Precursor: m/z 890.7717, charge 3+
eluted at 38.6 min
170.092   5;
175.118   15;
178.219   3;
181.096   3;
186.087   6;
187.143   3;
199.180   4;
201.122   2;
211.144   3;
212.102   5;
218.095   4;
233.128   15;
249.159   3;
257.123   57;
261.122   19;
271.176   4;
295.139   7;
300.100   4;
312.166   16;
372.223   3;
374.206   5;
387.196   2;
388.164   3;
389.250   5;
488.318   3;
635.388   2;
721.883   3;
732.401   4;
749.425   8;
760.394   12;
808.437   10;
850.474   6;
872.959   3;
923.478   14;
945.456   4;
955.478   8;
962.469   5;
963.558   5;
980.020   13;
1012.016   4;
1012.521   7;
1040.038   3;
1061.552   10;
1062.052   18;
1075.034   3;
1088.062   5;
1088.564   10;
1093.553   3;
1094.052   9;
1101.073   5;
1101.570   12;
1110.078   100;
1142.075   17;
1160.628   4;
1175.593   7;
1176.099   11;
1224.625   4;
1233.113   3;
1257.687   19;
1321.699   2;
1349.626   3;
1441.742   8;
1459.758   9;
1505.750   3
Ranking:
1. AANMPYITERW[Oxidation]PGGM[Oxidation]LTNFVTIR [95%]
Modified residues: oxidation on W11 and oxidation on M15 | Mass error: -6.0 ppm | From protein: Small ribosomal subunit protein uS2 (rpsB, A5FJG9) | Species: Flavobacterium johnsoniae | Order not shown by the fragments: A1-N3, T8-W11, G13-M15, T21-I22
Interpreted peaks: 1110.08 -> y19-CH4SO^2+; 257.12 -> b3; 1257.69 -> y12-CH4SO; 1062.05 -> y18-CH4SO^2+ isotope; 1142.08 -> y19^2+; 175.12 -> y1; 923.48 -> y16-CH4SO^2+; 980.02 -> y17-CH4SO^2+; 760.39 -> int(PYITER); 1061.55 -> y18-CH4SO^2+; 1459.76 -> y13-CH4SO; 749.43 -> y6; 955.48 -> y16^2+; 1012.52 -> y17^2+ isotope; 850.47 -> y7; 389.25 -> y3; 374.21 -> int(PYI); 963.56 -> y8; 212.10 -> int(PGG); 1012.02 -> y17^2+; 732.40 -> y6-NH3; 271.18 -> y2-NH3; 1224.63 -> y11; 388.16 -> b4; 1093.55 -> y18^2+; 372.22 -> y3-NH3; 1505.75 -> y13-H2O; 1349.63 -> b11; 488.32 -> y4; 635.39 -> y5; 1321.70 -> y12; 387.20 -> int(TER)

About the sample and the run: Biological source: Flavobacterium johnsoniae UW101. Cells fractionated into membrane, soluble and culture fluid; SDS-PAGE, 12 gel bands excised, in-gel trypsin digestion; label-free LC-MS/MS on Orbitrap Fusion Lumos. Experimental condition: strain: UW101; material: soluble fraction; extract: SDS-PAGE gel bands, trypsin digest. The proteins were cleaved with trypsin. Data were collected on Orbitrap Fusion Lumos.